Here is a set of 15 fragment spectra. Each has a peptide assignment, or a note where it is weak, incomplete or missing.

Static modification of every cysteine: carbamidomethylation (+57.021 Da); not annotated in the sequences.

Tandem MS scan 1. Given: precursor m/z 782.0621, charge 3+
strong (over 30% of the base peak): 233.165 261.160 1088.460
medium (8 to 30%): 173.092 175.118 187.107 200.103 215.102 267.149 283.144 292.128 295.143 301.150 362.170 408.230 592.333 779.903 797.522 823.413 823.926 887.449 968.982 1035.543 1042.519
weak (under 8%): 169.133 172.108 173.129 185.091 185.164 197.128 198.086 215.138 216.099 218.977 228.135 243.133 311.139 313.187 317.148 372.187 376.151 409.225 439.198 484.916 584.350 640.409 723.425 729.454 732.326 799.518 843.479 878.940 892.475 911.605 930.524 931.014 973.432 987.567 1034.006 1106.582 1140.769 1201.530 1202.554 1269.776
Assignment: IFFYQSPYDSEQVPQALRR (90%)
Backbone bonds with an ion: 7 of 18
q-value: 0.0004
Taxon: Homo sapiens
Measured neutral mass: 2343.164 Da
Order not fixed by the main ion series: I1-F2, P7-D9, S10-R18
Fragment ions: 169.133: int. VP-CO, 172.108: int. QA-CO, 175.118: y1, 185.091: int. SP, 197.128: int. VP, 198.086: int. QS-H2O, 200.103: int. QA, 216.099: int. QS, 228.135: int. QV, 233.165: a2, 261.160: b2, 267.149: int. FF-CO, 283.144: int. FY-CO, 292.128: int. YQ, 295.143: int. FF, 311.139: int. FY, 313.187: int. QAL, 376.151: int. PYD, 408.230: b3, 439.198: int. FYQ, 592.333: y10++, 723.425: y6-NH3, 779.903: y13++, 823.413: y14++, 878.940: y15-NH3++, 887.449: y15++, 968.982: y16++, 1034.006: y17-NH3++, 1042.519: y17++

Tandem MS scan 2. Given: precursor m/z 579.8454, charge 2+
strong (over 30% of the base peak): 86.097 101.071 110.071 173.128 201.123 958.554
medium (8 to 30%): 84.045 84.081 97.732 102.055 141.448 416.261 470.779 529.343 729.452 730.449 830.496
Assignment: TVQTSLLGLAR (99%)
Backbone bonds with an ion: 5 of 10
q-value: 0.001
Taxon: Homo sapiens
Measured neutral mass: 1157.676 Da
Order not fixed by the main ion series: T1-V2, S5-L6, G8-R11
Fragment ions: 84.045: Imm-Q-NH3, 86.097: Imm-L/I, 101.071: Imm-Q, 173.128: a2, 201.123: b2, 416.261: y4, 470.779: y9-H2O++, 529.343: y5, 729.452: y7, 830.496: y8, 958.554: y9

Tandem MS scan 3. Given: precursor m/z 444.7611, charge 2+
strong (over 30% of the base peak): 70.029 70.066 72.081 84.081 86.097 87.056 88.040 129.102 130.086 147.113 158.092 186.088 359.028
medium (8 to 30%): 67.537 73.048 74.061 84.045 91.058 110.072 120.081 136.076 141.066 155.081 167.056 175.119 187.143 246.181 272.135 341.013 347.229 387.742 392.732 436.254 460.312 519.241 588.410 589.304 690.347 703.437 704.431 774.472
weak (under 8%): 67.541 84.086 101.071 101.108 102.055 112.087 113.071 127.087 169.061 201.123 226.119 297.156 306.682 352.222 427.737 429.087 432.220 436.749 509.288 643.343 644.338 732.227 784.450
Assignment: NADKLTVK (99%)
Backbone bonds with an ion: 7 of 7
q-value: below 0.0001
Taxon: Homo sapiens
Measured neutral mass: 887.508 Da
Order not fixed by the main ion series: none
Fragment ions: 72.081: Imm-V, 74.061: Imm-T, 84.081: Imm-K-NH3, 86.097: Imm-L/I, 87.056: a1, 88.040: Imm-D, 101.108: Imm-K, 129.102: y1-H2O, 130.086: y1-NH3, 147.113: y1, 158.092: a2, 169.061: b2-NH3, 186.088: b2, 246.181: y2, 347.229: y3, 352.222: y6++, 387.742: y7++, 436.254: precursor-NH3++, 460.312: y4, 588.410: y5, 643.343: b6, 703.437: y6, 774.472: y7

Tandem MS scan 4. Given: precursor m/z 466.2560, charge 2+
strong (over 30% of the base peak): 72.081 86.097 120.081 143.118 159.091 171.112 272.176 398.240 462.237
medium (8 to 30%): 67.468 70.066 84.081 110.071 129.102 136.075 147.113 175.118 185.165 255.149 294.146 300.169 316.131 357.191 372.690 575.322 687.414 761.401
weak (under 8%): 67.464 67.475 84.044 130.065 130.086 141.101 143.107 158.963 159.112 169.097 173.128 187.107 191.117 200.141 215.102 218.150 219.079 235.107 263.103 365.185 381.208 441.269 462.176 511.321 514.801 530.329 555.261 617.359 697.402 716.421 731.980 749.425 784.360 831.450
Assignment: AVWLPAM[+15.9949]K (99%)
Backbone bonds with an ion: 6 of 7
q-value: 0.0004
Taxon: Homo sapiens
Measured neutral mass: 930.497 Da
Order not fixed by the main ion series: A1-V2
Fragment ions: 70.066: Imm-P, 72.081: Imm-V, 84.081: Imm-K-NH3, 86.097: Imm-L/I, 129.102: y1-H2O, 130.086: y1-NH3, 141.101: int. PA-CO, 143.118: a2, 147.113: y1, 159.091: Imm-W, 169.097: int. PA, 171.112: b2, 219.079: int. AM[+15.9949], 272.176: int. WL-CO, 294.146: y2, 300.169: int. WL, 316.131: int. PAM[+15.9949], 357.191: b3, 365.185: y3, 372.690: y6-NH3++, 381.208: y6++, 398.240: y4-CH4SO, 462.237: y4, 511.321: y5-CH4SO, 575.322: y5, 697.402: y6-CH4SO, 761.401: y6

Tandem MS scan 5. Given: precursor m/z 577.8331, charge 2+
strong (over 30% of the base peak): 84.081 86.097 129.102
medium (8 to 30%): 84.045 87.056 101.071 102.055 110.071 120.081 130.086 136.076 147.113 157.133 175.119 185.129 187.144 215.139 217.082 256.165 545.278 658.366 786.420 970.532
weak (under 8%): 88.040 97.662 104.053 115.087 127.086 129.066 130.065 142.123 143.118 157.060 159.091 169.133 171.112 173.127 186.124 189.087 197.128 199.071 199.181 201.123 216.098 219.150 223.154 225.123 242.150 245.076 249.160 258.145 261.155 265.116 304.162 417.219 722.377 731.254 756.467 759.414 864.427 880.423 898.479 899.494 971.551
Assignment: ALALQLQNQR (99%)
Backbone bonds with an ion: 7 of 9
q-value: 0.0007
Taxon: Homo sapiens
Measured neutral mass: 1153.652 Da
Order not fixed by the main ion series: A1-L2, N8-Q9
Fragment ions: 84.045: Imm-Q-NH3, 86.097: Imm-L/I, 87.056: Imm-N, 101.071: Imm-Q, 157.133: a2, 175.119: y1, 185.129: b2, 256.165: b3, 417.219: y3, 545.278: y4, 658.366: y5, 786.420: y6, 899.494: y7, 970.532: y8

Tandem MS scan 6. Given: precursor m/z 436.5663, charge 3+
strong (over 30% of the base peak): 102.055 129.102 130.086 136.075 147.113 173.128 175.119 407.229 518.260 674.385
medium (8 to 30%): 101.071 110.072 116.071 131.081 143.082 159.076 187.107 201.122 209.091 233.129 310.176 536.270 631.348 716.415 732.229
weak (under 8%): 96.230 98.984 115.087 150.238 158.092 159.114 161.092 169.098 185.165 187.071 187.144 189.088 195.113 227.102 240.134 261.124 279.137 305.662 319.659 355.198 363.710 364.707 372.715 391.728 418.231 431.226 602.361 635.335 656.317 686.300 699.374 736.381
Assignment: KKEGETVEPYK (99%)
Backbone bonds with an ion: 7 of 10
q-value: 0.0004
Taxon: Homo sapiens
Measured neutral mass: 1306.677 Da
Order not fixed by the main ion series: E3-E5
Fragment ions: 102.055: Imm-E, 129.102: b2++, 130.086: y1-NH3, 136.075: Imm-Y, 147.113: y1, 159.076: int. EG-CO, 173.128: int. TV-CO, 187.071: int. EG, 201.122: int. TV, 209.091: int. EP-H2O, 227.102: int. EP, 233.129: int. PY-CO, 261.124: int. PY, 310.176: y2, 407.229: y3, 518.260: y4-H2O, 536.270: y4, 635.335: y5, 736.381: y6

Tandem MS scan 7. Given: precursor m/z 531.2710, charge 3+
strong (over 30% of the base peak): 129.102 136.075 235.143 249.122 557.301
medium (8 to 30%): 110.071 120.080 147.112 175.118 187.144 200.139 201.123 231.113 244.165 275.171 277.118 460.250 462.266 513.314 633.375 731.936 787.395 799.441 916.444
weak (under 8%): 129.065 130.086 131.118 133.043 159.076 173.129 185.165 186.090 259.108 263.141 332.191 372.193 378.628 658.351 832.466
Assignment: EFLSAKEETPGAGQK (99%)
Backbone bonds with an ion: 8 of 14
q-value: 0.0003
Taxon: Homo sapiens
Measured neutral mass: 1590.791 Da
Order not fixed by the main ion series: E1-F2, L3-E7, G11-A12
Fragment ions: 120.080: Imm-F, 129.102: y1-H2O, 130.086: y1-NH3, 147.112: y1, 249.122: a2, 259.108: b2-H2O, 275.171: y2, 277.118: b2, 332.191: y3, 372.193: b3-H2O, 460.250: y5, 557.301: y6, 658.351: y7, 787.395: y8

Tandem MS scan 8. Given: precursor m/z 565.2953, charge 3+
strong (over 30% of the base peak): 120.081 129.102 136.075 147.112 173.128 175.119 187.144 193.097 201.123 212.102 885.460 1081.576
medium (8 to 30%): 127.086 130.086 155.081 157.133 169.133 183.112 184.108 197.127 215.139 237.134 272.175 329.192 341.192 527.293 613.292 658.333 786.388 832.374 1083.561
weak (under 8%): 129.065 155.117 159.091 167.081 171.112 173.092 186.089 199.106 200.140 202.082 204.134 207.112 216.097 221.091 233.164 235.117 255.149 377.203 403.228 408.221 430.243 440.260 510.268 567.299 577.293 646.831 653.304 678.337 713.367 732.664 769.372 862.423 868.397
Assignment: ISSNPNPVVQMSVGHK (99%)
Backbone bonds with an ion: 9 of 15
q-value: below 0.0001
Taxon: Homo sapiens
Measured neutral mass: 1692.864 Da
Order not fixed by the main ion series: I1-S2, S3-N6, P7-V8, G14-H15
Fragment ions: 129.102: y1-H2O, 130.086: y1-NH3, 147.112: y1, 173.128: a2, 183.112: b2-H2O, 201.123: b2, 341.192: y3, 408.221: int. PNPV, 440.260: y4, 510.268: y5-NH3, 527.293: y5, 613.292: b6, 658.333: y6, 786.388: y7, 885.460: y8, 1081.576: y10

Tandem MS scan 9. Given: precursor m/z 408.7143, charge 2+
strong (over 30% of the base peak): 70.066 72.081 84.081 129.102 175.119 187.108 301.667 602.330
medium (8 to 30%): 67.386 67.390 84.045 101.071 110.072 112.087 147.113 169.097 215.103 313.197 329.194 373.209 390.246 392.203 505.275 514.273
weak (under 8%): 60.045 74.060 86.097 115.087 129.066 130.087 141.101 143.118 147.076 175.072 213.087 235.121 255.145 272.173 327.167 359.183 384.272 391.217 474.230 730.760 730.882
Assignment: VDPDSRK (98%)
Backbone bonds with an ion: 5 of 6
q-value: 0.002
Taxon: Homo sapiens
Measured neutral mass: 815.414 Da
Order not fixed by the main ion series: S5-R6
Fragment ions: 60.045: Imm-S, 70.066: Imm-P, 72.081: Imm-V, 84.081: Imm-K-NH3, 112.087: Imm-R-NH3, 129.102: y1-H2O, 130.087: y1-NH3, 147.113: y1, 187.108: a2, 213.087: int. DP, 215.103: b2, 301.667: y5++, 359.183: y6++, 390.246: y3, 505.275: y4, 602.330: y5

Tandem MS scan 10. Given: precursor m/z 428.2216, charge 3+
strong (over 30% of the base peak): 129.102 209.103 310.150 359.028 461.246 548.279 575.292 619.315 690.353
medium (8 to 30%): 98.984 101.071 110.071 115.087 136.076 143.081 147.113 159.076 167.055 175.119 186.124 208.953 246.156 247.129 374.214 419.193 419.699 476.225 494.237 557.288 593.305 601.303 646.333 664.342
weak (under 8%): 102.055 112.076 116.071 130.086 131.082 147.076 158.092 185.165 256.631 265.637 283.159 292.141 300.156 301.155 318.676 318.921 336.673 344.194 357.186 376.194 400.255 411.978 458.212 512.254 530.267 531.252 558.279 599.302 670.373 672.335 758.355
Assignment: AHTPSVAASSQAR (99%)
Backbone bonds with an ion: 10 of 12
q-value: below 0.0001
Taxon: Homo sapiens
Measured neutral mass: 1281.643 Da
Order not fixed by the main ion series: A1-H2, P4-S5
Fragment ions: 101.071: Imm-Q, 110.071: Imm-H, 115.087: int. AA-CO, 131.082: int. AS-CO, 143.081: int. AA, 158.092: y1-NH3, 159.076: int. AS, 175.119: y1, 209.103: b2, 246.156: y2, 265.637: y5-H2O++, 292.141: b3-H2O, 301.155: y6-H2O++, 310.150: b3, 336.673: y7-H2O++, 357.186: y3-NH3, 374.214: y3, 461.246: y4, 476.225: b5-H2O, 494.237: b5, 530.267: y5-H2O, 531.252: y5-NH3, 548.279: y5, 575.292: b6-H2O, 593.305: b6, 601.303: y6-H2O, 619.315: y6, 646.333: b7-H2O, 664.342: b7, 690.353: y7

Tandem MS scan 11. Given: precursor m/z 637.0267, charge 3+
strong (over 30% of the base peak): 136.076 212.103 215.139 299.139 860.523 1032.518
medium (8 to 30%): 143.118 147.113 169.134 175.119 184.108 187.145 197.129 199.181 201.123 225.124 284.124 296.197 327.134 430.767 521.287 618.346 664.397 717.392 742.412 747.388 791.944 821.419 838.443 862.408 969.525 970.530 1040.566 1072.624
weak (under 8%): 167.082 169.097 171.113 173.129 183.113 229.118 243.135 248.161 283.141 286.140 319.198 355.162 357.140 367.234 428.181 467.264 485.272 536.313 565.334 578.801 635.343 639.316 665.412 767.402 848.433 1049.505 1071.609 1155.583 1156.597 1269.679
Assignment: QKLNPADAPNPVVFVATK (90%)
Backbone bonds with an ion: 8 of 17
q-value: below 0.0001
Taxon: Homo sapiens
Measured neutral mass: 1908.058 Da
Order not fixed by the main ion series: Q1-D7, P9-N10, P11-V12, F14-V15
Fragment ions: 147.113: y1, 201.123: y4-NH3++, 248.161: y2, 283.141: int. NPA, 284.124: int. PAD, 296.197: int. PVV, 319.198: y3, 355.162: int. PADA, 430.767: y8++, 467.264: b4-NH3, 536.313: y10++, 565.334: y5, 635.343: b6-NH3, 664.397: y6, 767.402: b7, 821.419: b8-NH3, 838.443: b8, 860.523: y8, 1032.518: b10-NH3, 1071.609: y10

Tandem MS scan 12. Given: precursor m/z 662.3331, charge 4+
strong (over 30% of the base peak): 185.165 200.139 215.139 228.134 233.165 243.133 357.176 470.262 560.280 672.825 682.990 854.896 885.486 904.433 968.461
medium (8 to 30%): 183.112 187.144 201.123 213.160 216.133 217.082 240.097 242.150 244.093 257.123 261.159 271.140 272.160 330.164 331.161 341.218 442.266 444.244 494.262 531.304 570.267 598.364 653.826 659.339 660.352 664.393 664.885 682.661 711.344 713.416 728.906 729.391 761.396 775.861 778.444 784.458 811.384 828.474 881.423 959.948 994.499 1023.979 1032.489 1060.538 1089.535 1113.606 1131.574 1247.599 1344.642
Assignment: LENLLQQVSAEDFEKQNEEARR (99%)
Backbone bonds with an ion: 12 of 21
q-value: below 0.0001
Taxon: Homo sapiens
Measured neutral mass: 2645.303 Da
Order not fixed by the main ion series: L1-E2, F13-E18, E19-R22
Fragment ions: 215.139: a2, 243.133: b2, 341.218: int. NLL, 357.176: b3, 442.266: a4, 470.262: b4, 531.304: y4, 570.267: y14+++, 653.826: y10++, 711.344: y11++, 775.861: y12++, 811.384: y13++, 854.896: y14++, 904.433: y15++, 959.948: y16-NH3++, 968.461: y16++, 1023.979: y17-NH3++, 1032.489: y17++

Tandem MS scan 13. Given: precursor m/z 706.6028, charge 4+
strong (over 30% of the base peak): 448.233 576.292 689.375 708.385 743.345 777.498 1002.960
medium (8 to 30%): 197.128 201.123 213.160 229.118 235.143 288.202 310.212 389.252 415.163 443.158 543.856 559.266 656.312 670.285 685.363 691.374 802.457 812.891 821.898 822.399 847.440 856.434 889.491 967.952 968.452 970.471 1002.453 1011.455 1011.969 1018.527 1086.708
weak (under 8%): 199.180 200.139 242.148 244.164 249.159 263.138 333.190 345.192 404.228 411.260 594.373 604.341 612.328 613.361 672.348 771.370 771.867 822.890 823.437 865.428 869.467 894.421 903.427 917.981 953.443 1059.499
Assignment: VLSFTHPTSFHSAETYESLLQCLR (90%)
Backbone bonds with an ion: 11 of 23
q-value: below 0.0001
Taxon: Homo sapiens
Measured neutral mass: 2822.382 Da
Order not fixed by the main ion series: V1-L2, S3-H6, P7-E14, L23-R24
Fragment ions: 201.123: int. LS, 213.160: b2, 242.148: int. LQ, 288.202: y2, 345.192: y5++, 448.233: y3, 559.266: y4-NH3, 576.292: y4, 672.348: y5-NH3, 685.363: b6, 689.375: y5, 771.370: b14++, 771.867: b14++ iso1, 802.457: y6, 812.891: b15-H2O++, 821.898: b15++, 822.399: b15++ iso1, 889.491: y7, 894.421: b16-H2O++, 903.427: b16++, 967.952: b17++, 968.452: b17++ iso1, 1002.453: b18-H2O++, 1002.960: b18-H2O++ iso1, 1011.455: b18++, 1018.527: y8

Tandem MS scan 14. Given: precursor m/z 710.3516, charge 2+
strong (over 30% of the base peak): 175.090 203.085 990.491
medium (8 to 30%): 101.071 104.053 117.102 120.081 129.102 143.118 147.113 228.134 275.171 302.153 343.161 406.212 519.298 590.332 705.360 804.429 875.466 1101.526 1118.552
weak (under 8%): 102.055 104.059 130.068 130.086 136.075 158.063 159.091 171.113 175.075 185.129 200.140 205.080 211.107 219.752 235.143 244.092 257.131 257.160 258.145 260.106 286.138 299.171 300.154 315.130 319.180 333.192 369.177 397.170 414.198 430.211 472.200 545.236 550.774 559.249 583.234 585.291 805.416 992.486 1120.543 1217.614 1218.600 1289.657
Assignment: MAVQDAVDALMQK (99%)
Backbone bonds with an ion: 11 of 12
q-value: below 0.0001
Taxon: Homo sapiens
Measured neutral mass: 1418.689 Da
Order not fixed by the main ion series: M1-A2
Fragment ions: 101.071: Imm-Q, 104.053: Imm-M, 129.102: y1-H2O, 130.086: y1-NH3, 143.118: int. AV-CO, 147.113: y1, 171.113: int. AV, 175.090: a2, 185.129: int. AL, 200.140: int. VQ-CO, 203.085: b2, 228.134: int. VQ, 244.092: int. QD, 257.160: y2-H2O, 258.145: y2-NH3, 260.106: int. MQ, 275.171: y2, 286.138: int. DAV, 299.171: int. AVQ, 300.154: int. DAL, 302.153: b3, 315.130: int. QDA, 343.161: int. VQD, 406.212: y3, 414.198: int. AVQD, 430.211: b4, 519.298: y4, 545.236: b5, 550.774: y10-H2O++, 590.332: y5, 705.360: y6, 804.429: y7, 875.466: y8, 990.491: y9, 1101.526: y10-NH3, 1118.552: y10, 1217.614: y11

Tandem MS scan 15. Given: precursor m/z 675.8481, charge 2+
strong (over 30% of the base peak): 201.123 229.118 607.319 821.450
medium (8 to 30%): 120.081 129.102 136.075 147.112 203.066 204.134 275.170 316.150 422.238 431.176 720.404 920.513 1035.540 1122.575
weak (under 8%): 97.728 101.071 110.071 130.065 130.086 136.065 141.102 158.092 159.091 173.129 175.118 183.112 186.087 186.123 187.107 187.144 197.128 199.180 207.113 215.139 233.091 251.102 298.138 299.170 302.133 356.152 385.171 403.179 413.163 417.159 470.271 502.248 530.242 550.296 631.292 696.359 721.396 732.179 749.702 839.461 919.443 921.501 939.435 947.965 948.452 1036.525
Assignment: IDSVDTDLGIFR (55%) or IDVSDTDLGIFR (15%)
Measured neutral mass: 1349.682 Da
Fragment ions, taking the likeliest candidate: 120.081: Imm-F, 158.092: y1-NH3, 175.118: y1, 187.107: int. SV, 201.123: a2, 203.066: int. DS, 229.118: b2, 298.138: b3-H2O, 302.133: int. DSV, 316.150: b3, 403.179: int. SVDT, 417.159: int. DSVD, 431.176: int. VDTD, 502.248: a5, 530.242: b5, 631.292: b6, 720.404: y6, 821.450: y7, 919.443: y8-NH3, 1035.540: y9, 1122.575: y10

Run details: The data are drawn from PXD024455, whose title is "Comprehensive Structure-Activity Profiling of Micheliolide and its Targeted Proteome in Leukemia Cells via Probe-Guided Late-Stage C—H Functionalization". Species: Homo sapiens. Enzyme: trypsin. Peptides were fragmented with HCD and the spectra were recorded on Q Exactive Plus.